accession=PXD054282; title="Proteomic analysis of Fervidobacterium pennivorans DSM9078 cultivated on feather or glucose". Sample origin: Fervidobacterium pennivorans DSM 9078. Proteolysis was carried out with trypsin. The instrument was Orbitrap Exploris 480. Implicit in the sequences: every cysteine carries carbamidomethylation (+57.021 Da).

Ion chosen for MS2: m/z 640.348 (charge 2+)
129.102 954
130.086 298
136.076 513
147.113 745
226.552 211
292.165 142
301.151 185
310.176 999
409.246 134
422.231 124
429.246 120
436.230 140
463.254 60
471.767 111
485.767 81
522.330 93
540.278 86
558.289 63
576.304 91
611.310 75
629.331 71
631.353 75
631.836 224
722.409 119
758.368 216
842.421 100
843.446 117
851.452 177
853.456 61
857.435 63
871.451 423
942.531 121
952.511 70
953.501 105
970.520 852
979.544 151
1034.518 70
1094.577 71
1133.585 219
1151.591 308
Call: KGDKEAELVYK
Posterior probability: 0.99
Not ruled out: nothing close
Modified residues: none
Elemental formula: C57H94N14O19
Cleavages seen: 10 of 10
Organism: Fervidobacterium pennivorans
Order not shown by the fragments: none
What each peak is: 147.113 (y1) | 310.176 (y2) | 409.246 (y3) | 522.330 (y4) | 722.409 (y6) | 851.452 (y7) | 979.544 (y8) | 1094.577 (y9) | 1151.591 (y10) | 576.304 (y10++) | 301.151 (b3) | 429.246 (b4) | 558.289 (b5) | 629.331 (b6) | 758.368 (b7) | 871.451 (b8) | 436.230 (b8++) | 970.520 (b9) | 485.767 (b9++) | 1133.585 (b10) | 129.102 (y1-H2O) | 130.086 (y1-NH3) | 292.165 (y2-H2O) | 540.278 (b5-H2O) | 611.310 (b6-H2O) | 952.511 (b9-H2O) | 953.501 (b9-NH3) | 942.531 (a9) | 631.836 (precursor-NH3++) | 136.076 (Imm-Y)